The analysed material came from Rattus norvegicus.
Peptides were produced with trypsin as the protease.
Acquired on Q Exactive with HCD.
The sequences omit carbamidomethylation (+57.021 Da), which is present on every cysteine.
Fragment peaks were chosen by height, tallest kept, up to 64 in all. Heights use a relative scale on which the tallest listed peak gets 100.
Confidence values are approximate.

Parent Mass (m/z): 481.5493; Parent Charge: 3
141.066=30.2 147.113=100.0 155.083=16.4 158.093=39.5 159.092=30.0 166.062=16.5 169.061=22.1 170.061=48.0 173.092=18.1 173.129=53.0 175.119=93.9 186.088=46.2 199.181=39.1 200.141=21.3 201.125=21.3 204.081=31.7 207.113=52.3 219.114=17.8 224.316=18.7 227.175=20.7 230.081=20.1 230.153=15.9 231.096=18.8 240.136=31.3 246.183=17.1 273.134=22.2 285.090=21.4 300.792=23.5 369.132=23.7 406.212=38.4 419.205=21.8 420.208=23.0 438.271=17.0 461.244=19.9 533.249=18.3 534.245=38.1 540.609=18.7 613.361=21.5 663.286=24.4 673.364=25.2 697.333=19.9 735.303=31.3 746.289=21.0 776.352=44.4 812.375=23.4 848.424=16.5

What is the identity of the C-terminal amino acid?
Lysine, written K.

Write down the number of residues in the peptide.
Number of residues: 12.

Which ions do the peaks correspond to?
147.113: y1; 204.081: a2; 246.183: y2; 369.132: b3; 406.212: y3; 697.333: y6; 746.289: b6; 812.375: y7

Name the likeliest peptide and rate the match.
CAHYVDGPHCVK
Confidence in the match: 95%

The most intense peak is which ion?
The m/z 147.113 peak is y1, meaning the last residue (K), charge 1+.

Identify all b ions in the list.
b3 and b6.